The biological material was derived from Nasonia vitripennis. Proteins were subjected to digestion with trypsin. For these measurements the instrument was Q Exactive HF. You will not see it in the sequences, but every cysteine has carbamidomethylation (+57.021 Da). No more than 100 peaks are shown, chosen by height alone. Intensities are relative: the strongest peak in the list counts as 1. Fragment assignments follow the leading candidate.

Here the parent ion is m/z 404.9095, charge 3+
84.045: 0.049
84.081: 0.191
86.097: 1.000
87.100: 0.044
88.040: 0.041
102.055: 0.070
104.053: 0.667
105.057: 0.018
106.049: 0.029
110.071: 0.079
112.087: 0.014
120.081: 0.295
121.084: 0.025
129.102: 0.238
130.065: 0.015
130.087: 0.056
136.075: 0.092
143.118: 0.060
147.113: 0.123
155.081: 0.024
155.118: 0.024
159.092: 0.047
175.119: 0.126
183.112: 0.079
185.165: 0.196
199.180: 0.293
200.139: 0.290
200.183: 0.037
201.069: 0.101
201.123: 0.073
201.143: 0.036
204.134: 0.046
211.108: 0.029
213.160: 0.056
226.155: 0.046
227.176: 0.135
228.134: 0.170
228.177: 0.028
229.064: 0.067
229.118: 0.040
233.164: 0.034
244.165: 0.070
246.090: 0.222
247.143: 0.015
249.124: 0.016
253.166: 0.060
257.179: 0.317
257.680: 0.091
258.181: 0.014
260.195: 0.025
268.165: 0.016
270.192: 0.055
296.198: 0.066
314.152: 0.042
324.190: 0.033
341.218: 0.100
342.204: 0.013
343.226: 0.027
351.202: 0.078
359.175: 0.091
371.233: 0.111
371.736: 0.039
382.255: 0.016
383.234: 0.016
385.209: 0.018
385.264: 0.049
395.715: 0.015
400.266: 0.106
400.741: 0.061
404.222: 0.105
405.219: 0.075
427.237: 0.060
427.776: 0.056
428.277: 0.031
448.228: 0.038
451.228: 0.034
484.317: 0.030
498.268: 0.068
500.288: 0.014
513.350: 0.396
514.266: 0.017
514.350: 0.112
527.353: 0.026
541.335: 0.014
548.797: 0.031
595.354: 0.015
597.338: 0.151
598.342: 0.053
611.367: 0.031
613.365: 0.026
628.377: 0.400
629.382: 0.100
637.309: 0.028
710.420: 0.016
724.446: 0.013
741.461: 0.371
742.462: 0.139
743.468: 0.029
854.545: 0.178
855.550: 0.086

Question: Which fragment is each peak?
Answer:
mz,ion
86.097,imm. L/I
104.053,imm. M
628.377,y(5)
513.350,y(4)
741.461,y(6)
257.179,y(4)^2
199.180,LL-CO internal
200.139,NL-CO internal
129.102,y(1)-H2O
246.090,b(2)
84.081,imm. K-NH3
854.545,y(7)
228.134,NL internal
742.462,y(6) 13C
227.176,LL internal
147.113,y(1)
514.350,y(4) 13C
371.233,y(6)^2
400.266,y(3)
629.382,y(5) 13C
341.218,NLL internal
257.680,y(4)^2 13C
359.175,b(3)
855.550,y(7) 13C
201.123,LD-CO internal
244.165,y(2)
229.064,b(2)-NH3
427.776,y(7)^2
130.087,y(1)-NH3
270.192,IR internal
226.155,y(2)-H2O
87.100,imm. L/I 13C
88.040,imm. D
229.118,LD internal
371.736,y(6)^2 13C
200.183,LL-CO internal 13C
428.277,y(7)^2 13C
484.317,y(8)^2
743.468,y(6) 13C2
228.177,LL internal 13C
105.057,imm. M 13C
382.255,y(3)-H2O
258.181,y(4)^2 13C2
112.087,imm. R-NH3
541.335,y(9)^2
342.204,LLD internal

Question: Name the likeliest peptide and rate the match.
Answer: MNLLLDIRPK - very strong

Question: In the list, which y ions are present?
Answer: y1, y2, y3, y4, y5, y6, y7, y8 and y9.

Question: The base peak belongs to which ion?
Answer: At m/z 86.097 the ion is imm. L/I, which denotes the immonium ion of leucine or isoleucine.

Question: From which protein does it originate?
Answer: Ubiquitin carboxyl-terminal hydrolase 47 (A0A7M7QBM2), residues 690 to 699.

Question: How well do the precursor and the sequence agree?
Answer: That is an error of +0.5 ppm, since the calculated m/z is 404.9093.